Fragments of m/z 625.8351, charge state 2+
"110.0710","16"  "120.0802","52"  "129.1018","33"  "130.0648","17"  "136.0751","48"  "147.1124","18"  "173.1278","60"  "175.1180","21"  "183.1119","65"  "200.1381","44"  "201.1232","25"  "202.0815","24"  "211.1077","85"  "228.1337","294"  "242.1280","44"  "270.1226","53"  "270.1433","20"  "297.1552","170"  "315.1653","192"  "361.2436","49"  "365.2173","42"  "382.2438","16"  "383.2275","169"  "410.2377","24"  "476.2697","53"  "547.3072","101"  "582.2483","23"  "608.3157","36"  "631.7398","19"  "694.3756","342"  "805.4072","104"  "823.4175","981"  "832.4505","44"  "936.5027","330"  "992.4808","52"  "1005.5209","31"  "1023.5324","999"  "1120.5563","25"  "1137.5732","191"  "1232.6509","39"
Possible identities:
  LNSIEFADTIK - confident
Theoretical neutral mass: 1249.6554 Da
Precursor error: +0.2 ppm
Share of listed intensity explained: 87%
Bond coverage: 9 of 10
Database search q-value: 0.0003
Protein match: Transferrin receptor protein 1 (Tfrc, Q62351)
Position in protein: 137-147
Taxon: Mus musculus
Order not fixed by the main ion series: T9-I10
Ion assignments: Imm-F = 120.0802; y(1)-H2O = 129.1018; y(1) = 147.1124; int. SI-CO = 173.1278; int. SI-H2O = 183.1119; a(2) = 200.1381; int. SI = 201.1232; int. NS = 202.0815; b(2)-NH3 = 211.1077; b(2) = 228.1337; b(3)-H2O = 297.1552; b(3) = 315.1653; y(3) = 361.2436; b(4)-H2O = 410.2377; y(4) = 476.2697; y(5) = 547.3072; y(6) = 694.3756; y(7)-H2O = 805.4072; y(7) = 823.4175; y(8) = 936.5027; y(9)-H2O = 1005.5209; y(9) = 1023.5324; y(10)-NH3 = 1120.5563; y(10) = 1137.5732

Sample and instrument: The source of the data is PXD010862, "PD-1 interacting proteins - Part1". Species of origin: Mus musculus. The sample: material: CD4+ effector T cells; extract: Strep-Tactin affinity purification of PD-1 complexes. Enzyme used for proteolysis: trypsin. The experiment used Orbitrap Fusion Lumos as its mass spectrometer. The software merged each recognised isotope cluster into one peak at charge 1.